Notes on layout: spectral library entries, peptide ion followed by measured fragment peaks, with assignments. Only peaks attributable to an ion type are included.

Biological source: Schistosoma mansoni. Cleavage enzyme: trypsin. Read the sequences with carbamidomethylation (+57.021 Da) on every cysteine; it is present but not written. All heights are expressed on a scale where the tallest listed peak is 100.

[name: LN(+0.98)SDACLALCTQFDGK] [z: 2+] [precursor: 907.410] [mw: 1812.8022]
m/e, rel. int. [%], Ion
129.10, 21, y1-H2O
130.09, 9, y1-NH3
133.04, 9, imm. C(cam)
147.11, 7, y1
204.13, 31, y2
229.12, 10, b2
274.12, 15, internal CL
318.09, 19, internal N(+0.98)SD
319.16, 8, y3
345.16, 14, internal ACL
347.10, 7, internal DAC
389.13, 13, internal N(+0.98)SDA
431.18, 16, b4
466.23, 18, y4
662.25, 12, b6
695.34, 26, y6
855.37, 50, y7
968.44, 62, y8
1039.49, 100, y9
1152.57, 50, y10
Reliability: confident

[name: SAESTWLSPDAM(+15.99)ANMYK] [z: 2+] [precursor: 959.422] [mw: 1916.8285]
m/e, rel. int. [%], Ion
136.08, 3, imm. Y
147.11, 10, y1
159.08, 32, b2
159.09, 24, imm. W
201.09, 6, internal AE
270.11, 7, b3-H2O
282.11, 5, internal SPD-H2O
284.12, 5, internal PDA
288.12, 22, b3
300.12, 4, internal SPD
300.17, 3, internal WL
310.18, 7, y2
387.20, 4, internal WLS
458.19, 13, b5-H2O
502.20, 3, internal PDAM(+15.99)A
555.26, 21, y4
626.30, 11, y5
644.27, 24, b6-H2O
709.34, 7, y6-CH4SO
780.37, 8, y7-CH4SO
844.37, 26, y7
992.45, 84, y9-CH4SO
1056.45, 81, y9
1079.48, 76, y10-CH4SO
1143.48, 100, y10
1192.56, 32, y11-CH4SO
1256.56, 53, y11
1378.65, 14, y12-CH4SO
1442.64, 9, y12
Reliability: fairly confident

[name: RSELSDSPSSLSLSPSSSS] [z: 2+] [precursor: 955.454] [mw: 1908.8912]
m/e, rel. int. [%], Ion
157.10, 10, internal SP-CO
167.08, 6, internal SP-H2O
175.07, 10, y2-H2O
185.09, 23, internal SP
193.08, 5, y2
254.11, 19, internal SPS-H2O
272.12, 14, internal SPS
280.11, 5, y3
359.16, 14, internal SPSS
367.15, 4, y4
373.18, 3, b3
446.19, 10, y5-H2O
464.20, 77, y5
486.27, 4, b4
533.22, 3, y6-H2O
551.23, 25, y6
573.30, 3, b5
688.32, 59, b6
757.34, 2, b7-H2O
775.36, 22, b7
941.43, 3, b9-H2O
959.44, 4, b9
1028.47, 4, b10-H2O
1046.47, 20, b10
1131.56, 28, a11
1159.55, 23, b11
1228.57, 21, b12-H2O
1246.59, 23, b12
1331.68, 47, a13
1359.68, 46, b13
1418.71, 44, a14
1428.69, 31, b14-H2O
1446.70, 100, b14
Reliability: confident